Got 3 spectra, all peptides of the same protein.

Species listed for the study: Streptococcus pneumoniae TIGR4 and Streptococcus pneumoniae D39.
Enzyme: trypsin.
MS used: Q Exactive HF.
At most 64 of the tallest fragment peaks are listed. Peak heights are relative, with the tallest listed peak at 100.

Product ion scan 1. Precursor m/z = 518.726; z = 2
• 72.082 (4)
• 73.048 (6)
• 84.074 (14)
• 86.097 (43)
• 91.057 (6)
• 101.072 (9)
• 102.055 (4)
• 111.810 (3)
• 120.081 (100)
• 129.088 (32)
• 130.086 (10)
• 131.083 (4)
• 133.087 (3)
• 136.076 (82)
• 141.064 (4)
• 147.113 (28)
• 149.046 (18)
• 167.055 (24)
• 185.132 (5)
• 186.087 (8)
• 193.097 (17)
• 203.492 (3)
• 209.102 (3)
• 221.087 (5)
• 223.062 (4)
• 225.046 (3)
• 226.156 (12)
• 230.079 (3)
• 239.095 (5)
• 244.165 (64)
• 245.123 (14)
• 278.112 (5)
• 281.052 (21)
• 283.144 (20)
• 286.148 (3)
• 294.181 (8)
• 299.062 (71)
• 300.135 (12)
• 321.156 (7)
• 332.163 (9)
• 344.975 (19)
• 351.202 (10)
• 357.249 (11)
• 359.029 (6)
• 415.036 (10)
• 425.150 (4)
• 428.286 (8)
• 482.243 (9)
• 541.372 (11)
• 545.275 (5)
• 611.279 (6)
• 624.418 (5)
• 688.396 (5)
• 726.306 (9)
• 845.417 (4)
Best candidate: FYDEMGFK (prob. 0.99)
Annotation: imm(E) at 102.055, imm(F) at 120.081, y1-17 at 130.086, imm(Y) at 136.076, y1 at 147.113, a2 at 283.144, y2 at 294.181, y3 at 351.202, y4 at 482.243, y5 at 611.279, y6 at 726.306
Further peaks fit a co-eluting peptide: AGGYM[Oxidation]IALPK, 2+, precursor 518.78. Ions: b3 at 186.087, y2 at 244.165, y3 at 357.249, y4 at 428.286, y5 at 541.372

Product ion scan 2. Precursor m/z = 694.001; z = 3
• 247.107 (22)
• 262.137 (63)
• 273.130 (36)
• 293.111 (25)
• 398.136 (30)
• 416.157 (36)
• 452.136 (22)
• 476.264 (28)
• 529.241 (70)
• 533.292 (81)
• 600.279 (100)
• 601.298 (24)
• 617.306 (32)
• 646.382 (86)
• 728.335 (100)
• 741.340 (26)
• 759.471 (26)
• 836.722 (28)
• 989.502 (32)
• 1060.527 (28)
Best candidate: HYDLAQYEADDIIGTLDK (prob. 0.99)
Annotation: y2 at 262.137, a2 at 273.130, int. YE at 293.111, b3 at 416.157, y4 at 476.264, b4 at 529.241, y5 at 533.292, b5 at 600.279, y6 at 646.382, b6 at 728.335, y7 at 759.471, y9 at 989.502

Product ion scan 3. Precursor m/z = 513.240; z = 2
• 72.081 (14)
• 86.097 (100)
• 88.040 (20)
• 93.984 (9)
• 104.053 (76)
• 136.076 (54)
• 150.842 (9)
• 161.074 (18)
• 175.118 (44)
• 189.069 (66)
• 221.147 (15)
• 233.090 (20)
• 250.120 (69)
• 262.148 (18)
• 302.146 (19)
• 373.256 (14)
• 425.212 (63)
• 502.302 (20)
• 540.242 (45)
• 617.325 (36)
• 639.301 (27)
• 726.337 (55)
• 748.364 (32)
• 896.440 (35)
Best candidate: NYMDEVVR (prob. 0.99)
Annotation: imm(V) at 72.081, imm(D) at 88.040, imm(M) at 104.053, imm(Y) at 136.076, y1 at 175.118, a2 at 250.120, y3 at 373.256, y4 at 502.302, y5 at 617.325, y6 at 748.364

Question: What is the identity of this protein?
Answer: DNA polymerase I (polA, P59199, Streptococcus pneumoniae).

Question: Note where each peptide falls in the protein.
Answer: HYDLAQYEADDIIGTLDK (107-124), FYDEMGFK (277-284), NYMDEVVR (749-756).

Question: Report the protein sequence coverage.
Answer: 4%, that is 34 of 877 residues.